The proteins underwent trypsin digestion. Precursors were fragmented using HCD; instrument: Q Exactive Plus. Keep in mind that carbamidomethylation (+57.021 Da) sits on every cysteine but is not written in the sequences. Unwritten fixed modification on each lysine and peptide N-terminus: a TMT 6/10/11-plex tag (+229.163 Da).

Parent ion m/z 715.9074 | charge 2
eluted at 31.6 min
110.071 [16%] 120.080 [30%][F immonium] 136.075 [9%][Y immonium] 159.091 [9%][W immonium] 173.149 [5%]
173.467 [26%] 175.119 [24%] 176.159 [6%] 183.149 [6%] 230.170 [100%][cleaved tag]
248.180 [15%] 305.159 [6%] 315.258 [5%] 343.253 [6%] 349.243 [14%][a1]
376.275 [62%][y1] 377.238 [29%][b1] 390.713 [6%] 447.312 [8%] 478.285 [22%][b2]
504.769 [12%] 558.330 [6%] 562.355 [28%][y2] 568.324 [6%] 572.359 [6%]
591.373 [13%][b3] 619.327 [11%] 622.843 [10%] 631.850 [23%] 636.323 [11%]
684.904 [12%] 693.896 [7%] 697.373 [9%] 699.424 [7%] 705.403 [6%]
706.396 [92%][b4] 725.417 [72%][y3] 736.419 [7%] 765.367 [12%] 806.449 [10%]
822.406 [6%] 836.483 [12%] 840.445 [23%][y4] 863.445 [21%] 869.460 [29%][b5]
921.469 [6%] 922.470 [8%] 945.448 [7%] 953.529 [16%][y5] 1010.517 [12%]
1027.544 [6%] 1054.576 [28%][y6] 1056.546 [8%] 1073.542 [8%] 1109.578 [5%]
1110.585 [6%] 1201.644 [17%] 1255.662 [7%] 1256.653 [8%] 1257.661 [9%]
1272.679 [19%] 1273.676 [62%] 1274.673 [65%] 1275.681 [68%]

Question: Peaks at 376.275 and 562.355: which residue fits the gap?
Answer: Difference 186.080, in line with tryptophan (W) (residue mass 186.079).

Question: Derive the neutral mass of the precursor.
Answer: 1429.800 Da, which is the difference m/z − 1.00728 multiplied by 2.

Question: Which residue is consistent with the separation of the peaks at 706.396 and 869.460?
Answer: The distance between the peaks is 163.064, which fits the residue mass of tyrosine (Y), 163.063.

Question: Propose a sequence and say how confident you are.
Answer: FTLDYWK
Match probability: 0.99
Not ruled out: nothing close

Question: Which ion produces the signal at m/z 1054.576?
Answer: mz=1054.576; ion=y6; description=the last 6 residues (TLDYWK), charge 1+